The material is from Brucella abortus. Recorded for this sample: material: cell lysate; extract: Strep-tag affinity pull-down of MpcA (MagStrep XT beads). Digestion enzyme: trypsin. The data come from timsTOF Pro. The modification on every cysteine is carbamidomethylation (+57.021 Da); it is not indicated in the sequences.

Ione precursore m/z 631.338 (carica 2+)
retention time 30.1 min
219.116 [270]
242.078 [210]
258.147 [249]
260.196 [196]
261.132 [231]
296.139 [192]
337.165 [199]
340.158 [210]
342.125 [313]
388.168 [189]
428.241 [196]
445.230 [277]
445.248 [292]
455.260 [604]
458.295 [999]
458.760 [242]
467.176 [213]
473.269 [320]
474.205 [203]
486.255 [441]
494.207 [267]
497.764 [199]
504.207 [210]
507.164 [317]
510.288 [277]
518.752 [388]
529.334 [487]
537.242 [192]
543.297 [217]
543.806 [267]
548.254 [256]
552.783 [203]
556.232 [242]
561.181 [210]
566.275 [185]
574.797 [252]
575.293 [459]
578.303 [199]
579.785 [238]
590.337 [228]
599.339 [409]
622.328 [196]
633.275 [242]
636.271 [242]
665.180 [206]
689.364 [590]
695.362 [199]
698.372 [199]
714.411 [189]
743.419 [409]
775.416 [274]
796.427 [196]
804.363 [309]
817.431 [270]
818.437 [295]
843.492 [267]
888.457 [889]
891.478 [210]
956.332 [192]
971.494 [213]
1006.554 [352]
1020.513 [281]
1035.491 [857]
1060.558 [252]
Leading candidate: LLM(+15.99)AQCAPTIK
Estimated probability: 99%
Modified residues: oxidation on M3
Share of listed intensity explained: 32%
Bond coverage: 8 of 10
From protein: GabD, succinate-semialdehyde dehydrogenase (gabD, Q57BN6)
Organism: Brucella abortus
Stretches of unproven order: P8-T9, I10-K11
Explained peaks:
219.116 [270] [?]
242.078 [210] [?]
258.147 [249] [?]
260.196 [196] [y2+]
261.132 [231] [?]
296.139 [192] [?]
337.165 [199] [?]
340.158 [210] [?]
342.125 [313] [?]
388.168 [189] [?]
428.241 [196] [?]
445.230 [277] [?]
445.248 [292] [b4+]
455.260 [604] [?]
458.295 [999] [y4+]
458.760 [242] [?]
467.176 [213] [?]
473.269 [320] [?]
474.205 [203] [?]
486.255 [441] [?]
494.207 [267] [?]
497.764 [199] [?]
504.207 [210] [?]
507.164 [317] [?]
510.288 [277] [?]
518.752 [388] [?]
529.334 [487] [y5+]
537.242 [192] [?]
543.297 [217] [?]
543.806 [267] [?]
548.254 [256] [?]
552.783 [203] [?]
556.232 [242] [?]
561.181 [210] [?]
566.275 [185] [y10-NH3++]
574.797 [252] [y10++]
575.293 [459] [?]
578.303 [199] [?]
579.785 [238] [?]
590.337 [228] [?]
599.339 [409] [parent-CH4SO++]
622.328 [196] [parent-H2O++]
633.275 [242] [?]
636.271 [242] [?]
665.180 [206] [?]
689.364 [590] [y6+]
695.362 [199] [?]
698.372 [199] [?]
714.411 [189] [?]
743.419 [409] [?]
775.416 [274] [?]
796.427 [196] [?]
804.363 [309] [b7+]
817.431 [270] [y7+]
818.437 [295] [?]
843.492 [267] [?]
888.457 [889] [y8+]
891.478 [210] [?]
956.332 [192] [?]
971.494 [213] [y9-CH4SO+]
1006.554 [352] [?]
1020.513 [281] [?]
1035.491 [857] [y9+]
1060.558 [252] [?]